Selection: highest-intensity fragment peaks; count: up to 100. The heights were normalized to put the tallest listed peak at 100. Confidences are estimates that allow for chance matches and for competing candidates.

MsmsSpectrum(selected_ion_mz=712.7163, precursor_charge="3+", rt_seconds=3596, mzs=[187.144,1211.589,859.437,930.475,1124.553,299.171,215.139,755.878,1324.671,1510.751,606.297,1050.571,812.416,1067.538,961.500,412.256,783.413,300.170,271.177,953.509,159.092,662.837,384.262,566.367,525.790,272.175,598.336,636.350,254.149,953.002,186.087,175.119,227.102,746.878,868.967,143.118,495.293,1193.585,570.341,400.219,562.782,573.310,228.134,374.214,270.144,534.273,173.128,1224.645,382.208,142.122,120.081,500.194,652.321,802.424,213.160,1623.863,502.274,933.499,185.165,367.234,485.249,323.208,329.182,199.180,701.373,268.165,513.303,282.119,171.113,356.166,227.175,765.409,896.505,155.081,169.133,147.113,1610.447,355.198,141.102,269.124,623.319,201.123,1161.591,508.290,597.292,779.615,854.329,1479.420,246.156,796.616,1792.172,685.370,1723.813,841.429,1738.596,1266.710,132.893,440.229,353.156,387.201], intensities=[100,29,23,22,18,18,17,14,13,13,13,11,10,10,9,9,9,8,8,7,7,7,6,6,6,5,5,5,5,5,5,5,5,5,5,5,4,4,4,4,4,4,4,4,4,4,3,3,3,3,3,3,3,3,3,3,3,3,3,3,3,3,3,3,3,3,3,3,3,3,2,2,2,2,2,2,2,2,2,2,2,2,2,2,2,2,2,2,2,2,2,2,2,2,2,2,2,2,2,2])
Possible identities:
1. TLGGALLWLSGHAGTQAQGAAR 99%
Mods: none
Formula: C93H150N30O28
Calculated monoisotopic mass: 2135.1236 Da
Cleavages seen: 18 of 21
Source protein: Thymidine phosphorylase (TYMP, P19971)
Organism: Homo sapiens
Residues whose order the peaks leave open: T1-L2, G19-A20
Marked peaks: 175.119 y1 | 246.156 y2 | 374.214 y4 | 502.274 y5 | 573.310 y6 | 701.373 y7 | 802.424 y8 | 859.437 y9 | 930.475 y10 | 1067.538 y11 | 534.273 y11^2+ | 1124.553 y12 | 562.782 y12^2+ | 1211.589 y13 | 606.297 y13^2+ | 1324.671 y14 | 662.837 y14^2+ | 1510.751 y15 | 755.878 y15^2+ | 812.416 y16^2+ | 868.967 y17^2+ | 961.500 y20^2+ | 215.139 b2 | 329.182 b4 | 400.219 b5 | 513.303 b6 | 300.170 y3-17 | 485.249 y5-17 | 841.429 y9-18 | 1193.585 y13-18 | 597.292 y13-18^2+ | 746.878 y15-18^2+ | 254.149 b3-18 | 382.208 b5-18 | 495.293 b6-18 | 187.144 a2 | 143.118 int(LG-28) | 171.113 int(LG) | 173.128 int(LS-28) | 186.087 int(QG) | 199.180 int(LL-28) | 201.123 int(LS) | 227.175 int(LL) | 228.134 int(LGG) | 282.119 int(SGH) | 299.171 int(LGGA) | 353.156 int(SGHA) | 387.201 int(WLS) | 159.092 Imm-W

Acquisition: organism=Homo sapiens. Recorded for this sample: clinical group: histologically normal; time: adult; material: monocytes; extract: basic reversed-phase peptide fractionation; method: basic reversed-phase fractionation, LTQ Orbitrap Elite; fraction: 06. Fragmentation type: HCD.